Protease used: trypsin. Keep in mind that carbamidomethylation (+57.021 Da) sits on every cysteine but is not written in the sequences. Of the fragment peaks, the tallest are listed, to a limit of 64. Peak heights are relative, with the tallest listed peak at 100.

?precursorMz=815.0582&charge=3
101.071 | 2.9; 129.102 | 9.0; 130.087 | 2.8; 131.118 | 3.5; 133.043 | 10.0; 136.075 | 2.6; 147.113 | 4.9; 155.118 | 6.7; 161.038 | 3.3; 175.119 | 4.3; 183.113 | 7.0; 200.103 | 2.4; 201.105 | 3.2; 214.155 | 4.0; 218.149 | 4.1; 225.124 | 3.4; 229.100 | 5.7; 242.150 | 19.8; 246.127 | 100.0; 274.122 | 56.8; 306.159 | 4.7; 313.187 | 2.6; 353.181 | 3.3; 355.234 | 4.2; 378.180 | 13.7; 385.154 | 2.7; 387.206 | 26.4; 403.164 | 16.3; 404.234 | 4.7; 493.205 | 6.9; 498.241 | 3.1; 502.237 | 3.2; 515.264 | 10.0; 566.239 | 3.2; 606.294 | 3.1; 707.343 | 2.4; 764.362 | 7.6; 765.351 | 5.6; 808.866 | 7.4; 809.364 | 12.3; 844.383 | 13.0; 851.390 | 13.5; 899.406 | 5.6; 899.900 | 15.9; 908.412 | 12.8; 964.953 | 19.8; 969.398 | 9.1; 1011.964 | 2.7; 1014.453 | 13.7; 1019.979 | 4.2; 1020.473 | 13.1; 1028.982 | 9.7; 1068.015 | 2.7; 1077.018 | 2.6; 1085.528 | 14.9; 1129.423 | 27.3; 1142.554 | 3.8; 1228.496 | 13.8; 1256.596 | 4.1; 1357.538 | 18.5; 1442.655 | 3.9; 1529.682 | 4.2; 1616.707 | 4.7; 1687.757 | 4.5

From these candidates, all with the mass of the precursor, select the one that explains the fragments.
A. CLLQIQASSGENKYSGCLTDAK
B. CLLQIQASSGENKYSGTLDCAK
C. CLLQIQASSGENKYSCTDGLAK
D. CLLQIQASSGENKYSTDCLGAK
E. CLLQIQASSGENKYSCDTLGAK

CLLQIQASSGENKYSGTLDCAK, candidate B.

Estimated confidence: almost certain
Assigned peaks: 147.113 [y1] | 218.149 [y2] | 378.180 [y3] | 493.205 [y4] | 606.294 [y5] | 707.343 [y6] | 764.362 [y7] | 851.390 [y8] | 1014.453 [y9] | 1142.554 [y10] | 1256.596 [y11] | 1442.655 [y13] | 1529.682 [y14] | 765.351 [y14++] | 1616.707 [y15] | 808.866 [y15++] | 1687.757 [y16] | 844.383 [y16++] | 908.412 [y17++] | 964.953 [y18++] | 1028.982 [y19++] | 1085.528 [y20++] | 274.122 [b2] | 387.206 [b3] | 515.264 [b4] | 129.102 [y1-H2O] | 130.087 [y1-NH3] | 899.406 [y17-H2O++] | 899.900 [y17-NH3++] | 1019.979 [y19-H2O++] | 1020.473 [y19-NH3++] | 1077.018 [y20-NH3++] | 498.241 [b4-NH3] | 133.043 [a1] | 246.127 [a2] | 200.103 [internal-QA] | 214.155 [internal-LQ-CO] | 242.150 [internal-LQ] | 313.187 [internal-IQA] | 355.234 [internal-LLQ] | 101.071 [Imm-Q] | 136.075 [Imm-Y] | 809.364 [y15++ isotope]